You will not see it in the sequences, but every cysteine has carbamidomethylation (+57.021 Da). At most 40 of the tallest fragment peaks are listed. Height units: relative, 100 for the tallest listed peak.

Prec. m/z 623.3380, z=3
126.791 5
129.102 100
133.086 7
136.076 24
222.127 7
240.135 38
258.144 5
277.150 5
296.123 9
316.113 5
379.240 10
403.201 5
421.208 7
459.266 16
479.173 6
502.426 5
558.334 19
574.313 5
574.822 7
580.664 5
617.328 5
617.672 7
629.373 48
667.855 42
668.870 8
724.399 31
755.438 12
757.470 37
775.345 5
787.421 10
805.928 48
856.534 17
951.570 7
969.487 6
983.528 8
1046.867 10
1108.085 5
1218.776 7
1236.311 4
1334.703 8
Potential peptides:
#1 EKYLGEEYVKAVGNLR | fairly high, 90%
Mods: none; Monoisotopic mass: 1866.9840 Da; Mass error: +4.4 ppm; Matched intensity: 61%; Protein's organism: Homo sapiens
Interpreted peaks:
Imm-Y 136.076
b2-H2O+ 240.135
b2+ 258.144
int(GEE) 316.113
y7++ 379.240
b3-H2O+ 403.201
b3+ 421.208
y4+ 459.266
int(GEEY) 479.173
y5+ 558.334
y10++ 574.822
parent-H2O+++ 617.328
y6+ 629.373
y12++ 667.855
y13++ 724.399
y7+ 757.470
y14++ 805.928
y8+ 856.534
y12+ 1334.703

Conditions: Sample: Homo sapiens. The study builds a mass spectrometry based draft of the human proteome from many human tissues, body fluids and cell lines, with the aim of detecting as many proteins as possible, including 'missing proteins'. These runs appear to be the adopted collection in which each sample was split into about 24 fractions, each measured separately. Precursors were fragmented using HCD.